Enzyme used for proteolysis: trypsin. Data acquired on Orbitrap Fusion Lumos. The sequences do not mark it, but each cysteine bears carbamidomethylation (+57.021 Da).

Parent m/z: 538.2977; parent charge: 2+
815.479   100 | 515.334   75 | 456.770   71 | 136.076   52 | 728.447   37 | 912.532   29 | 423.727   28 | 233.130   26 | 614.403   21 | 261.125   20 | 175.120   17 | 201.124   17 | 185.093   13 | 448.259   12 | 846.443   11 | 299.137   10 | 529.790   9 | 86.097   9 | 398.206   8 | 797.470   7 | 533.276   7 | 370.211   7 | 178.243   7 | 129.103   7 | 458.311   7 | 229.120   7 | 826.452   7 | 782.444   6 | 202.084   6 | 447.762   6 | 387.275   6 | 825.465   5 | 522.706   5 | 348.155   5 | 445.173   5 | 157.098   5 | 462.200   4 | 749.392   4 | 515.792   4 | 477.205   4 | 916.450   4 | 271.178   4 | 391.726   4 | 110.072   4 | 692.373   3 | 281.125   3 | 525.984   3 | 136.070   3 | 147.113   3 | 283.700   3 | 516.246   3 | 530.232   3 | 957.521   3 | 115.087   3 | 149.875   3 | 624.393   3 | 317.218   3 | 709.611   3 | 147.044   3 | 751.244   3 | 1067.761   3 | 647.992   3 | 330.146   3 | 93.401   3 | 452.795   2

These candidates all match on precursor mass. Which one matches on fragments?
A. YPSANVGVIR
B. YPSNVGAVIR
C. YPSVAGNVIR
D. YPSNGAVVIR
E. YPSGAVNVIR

B, namely YPSNVGAVIR.

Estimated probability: 99%
Fragment ions:
- 815.479: y8
- 515.334: y5
- 456.770: y9++
- 136.076: immonium Y
- 728.447: y7
- 912.532: y9
- 233.130: a2
- 614.403: y6
- 261.125: b2
- 175.120: y1
- 185.093: int(PS)
- 448.259: y9-NH3++
- 299.137: int(PSN)
- 529.790: prec-NH3++
- 86.097: immonium L/I
- 398.206: int(PSNV)
- 797.470: y8-H2O
- 129.103: int(VG-CO)
- 458.311: y4
- 202.084: int(SN)
- 447.762: y9-H2O++
- 387.275: y3
- 348.155: b3
- 445.173: b4-NH3
- 157.098: int(VG)
- 462.200: b4
- 271.178: y2-NH3
- 281.125: int(PSN-H2O)
- 330.146: b3-H2O
Looks chimeric with: VEPGDIM[Oxidation]IGK [z=2] - y1 147.113, b2 229.120, y3 317.218, y6 692.373, y7 749.392, y8 846.443